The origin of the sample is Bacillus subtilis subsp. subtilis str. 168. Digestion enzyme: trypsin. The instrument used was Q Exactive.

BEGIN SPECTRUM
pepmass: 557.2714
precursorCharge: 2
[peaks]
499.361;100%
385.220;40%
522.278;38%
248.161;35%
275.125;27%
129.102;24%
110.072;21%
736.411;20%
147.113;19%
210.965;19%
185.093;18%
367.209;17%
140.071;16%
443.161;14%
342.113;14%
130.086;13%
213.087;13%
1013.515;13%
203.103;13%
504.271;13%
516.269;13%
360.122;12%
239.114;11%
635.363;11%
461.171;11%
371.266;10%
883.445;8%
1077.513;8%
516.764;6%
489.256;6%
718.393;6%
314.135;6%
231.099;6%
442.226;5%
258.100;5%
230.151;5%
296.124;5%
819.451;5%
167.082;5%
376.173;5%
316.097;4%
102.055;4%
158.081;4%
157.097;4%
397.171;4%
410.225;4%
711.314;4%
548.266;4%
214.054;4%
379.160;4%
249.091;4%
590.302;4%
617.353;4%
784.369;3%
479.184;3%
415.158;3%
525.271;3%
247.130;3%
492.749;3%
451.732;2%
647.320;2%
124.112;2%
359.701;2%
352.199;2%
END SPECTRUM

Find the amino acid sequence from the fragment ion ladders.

Precursor at m/z 557.2714 and 2+, hence neutral mass 1112.528 Da.

The y ladder begins at 19.018 (water plus a proton) and is read from the C-terminus:
y1 147.113: +128.095 = K
y2 248.161: +101.048 = T
y3 385.220: +137.059 = H
y4 522.278: +137.058 = H
y5 635.363: +113.085 = L/I
y6 736.411: +101.048 = T
y7 883.445: +147.034 = M(+15.99)
Difference between MH+ and the last y ion: 230.09 = perhaps E + T, or M + V (order unknown)

Beginning at a proton (1.007), read the b ions from the N-terminus:
b2 231.099: +230.092 = perhaps E + T, or M + V (order unknown)
b4 479.184: +248.085 = perhaps M(+15.99) + T (order unknown)

What the steps support is {230.092}M(ox)TLHHTK; they leave the rest open. Each L may be isoleucine.

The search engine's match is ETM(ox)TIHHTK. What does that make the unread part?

The gap of 230.092 is ET, calculated 230.090.
The peptide's calculated mass is 1112.528 Da.

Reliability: 99%
Fragment annotation:
- a1, 102.055
- Imm-H, 110.072
- y1-H2O, 129.102
- y1-NH3, 130.086
- y1, 147.113
- a2, 203.103
- b2-H2O, 213.087
- y2-H2O, 230.151
- b2, 231.099
- int(HT), 239.114
- int(HH-CO), 247.130
- y2, 248.161
- int(TM(ox)), 249.091
- int(HH), 275.125
- b3-CH4SO, 314.135
- int(TIH), 352.199
- y6-H2O 2+, 359.701
- b3-H2O, 360.122
- y3-H2O, 367.209
- int(HHT), 376.173
- y3, 385.220
- y7-CH4SO 2+, 410.225
- y7 2+, 442.226
- b4-H2O, 461.171
- b4, 479.184
- int(TIHH), 489.256
- y8 2+, 492.749
- y4-H2O, 504.271
- y4, 522.278
- parent-CH4SO 2+, 525.271
- parent-H2O 2+, 548.266
- y5-H2O, 617.353
- y5, 635.363
- b6-H2O, 711.314
- y6-H2O, 718.393
- y6, 736.411
- y7-CH4SO, 819.451
- y7, 883.445